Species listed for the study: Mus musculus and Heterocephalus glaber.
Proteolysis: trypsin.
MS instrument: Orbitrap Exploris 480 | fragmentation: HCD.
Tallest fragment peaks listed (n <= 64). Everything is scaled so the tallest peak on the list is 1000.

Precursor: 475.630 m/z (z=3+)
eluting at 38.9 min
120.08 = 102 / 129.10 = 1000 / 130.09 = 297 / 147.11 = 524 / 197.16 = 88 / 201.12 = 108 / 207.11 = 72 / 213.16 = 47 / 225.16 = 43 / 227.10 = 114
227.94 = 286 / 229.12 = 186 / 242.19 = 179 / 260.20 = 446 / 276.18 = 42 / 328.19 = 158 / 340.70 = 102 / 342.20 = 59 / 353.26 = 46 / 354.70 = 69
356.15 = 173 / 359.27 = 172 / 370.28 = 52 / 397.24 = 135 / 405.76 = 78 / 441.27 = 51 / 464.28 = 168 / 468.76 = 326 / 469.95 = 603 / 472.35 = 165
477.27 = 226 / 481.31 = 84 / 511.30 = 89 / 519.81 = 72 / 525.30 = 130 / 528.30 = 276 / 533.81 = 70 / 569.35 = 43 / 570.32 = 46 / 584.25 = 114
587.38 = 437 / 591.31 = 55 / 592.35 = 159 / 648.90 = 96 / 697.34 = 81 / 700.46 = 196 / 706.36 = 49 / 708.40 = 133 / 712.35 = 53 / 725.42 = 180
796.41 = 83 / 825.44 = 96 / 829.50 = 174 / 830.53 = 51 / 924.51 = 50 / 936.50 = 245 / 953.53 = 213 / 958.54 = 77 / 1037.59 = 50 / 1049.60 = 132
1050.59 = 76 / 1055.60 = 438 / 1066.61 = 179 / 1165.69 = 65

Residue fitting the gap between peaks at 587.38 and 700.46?
The residue mass of leucine or isoleucine (L/I) is 113.08, which matches the gap of 113.08.

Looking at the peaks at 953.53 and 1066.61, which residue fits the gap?
For a gap of 113.08, the match is leucine or isoleucine (L/I), with residue mass 113.08.

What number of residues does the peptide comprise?
Residues: 12.

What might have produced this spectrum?
1. KLKPEEIDLVLK [very high, 99%]

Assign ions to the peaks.
y1-H2O 129.10, y1-NH3 130.09, y1 147.11, int(ID-CO) 201.12, int(LV) 213.16, b2-NH3 225.16, int(PE) 227.10, int(ID) 229.12, b2 242.19, y2 260.20, int(DLV) 328.19, int(IDL) 342.20, b3-NH3 353.26, b6-NH3^2+ 354.70, int(PEE) 356.15, y3 359.27, b3 370.28, int(IDLV) 441.27, b8-NH3^2+ 468.76, p-NH3^3+ 469.95, y4 472.35, b8^2+ 477.27, b9-NH3^2+ 525.30, y9^2+ 528.30, b9^2+ 533.81, y5 587.38, y10^2+ 592.35, y11^2+ 648.90, int(PEEIDL) 697.34, y6 700.46, b6-NH3 708.40, b6 725.42, y7 829.50, b8-NH3 936.50, b8 953.53, y8 958.54, y9-H2O 1037.59, b9-NH3 1049.60, y9 1055.60, b9 1066.61, b10 1165.69

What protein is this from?
Sulfotransferase (GW7_18147, G5AV22, Heterocephalus glaber), residues 269 to 280 (shared; other genes: 2).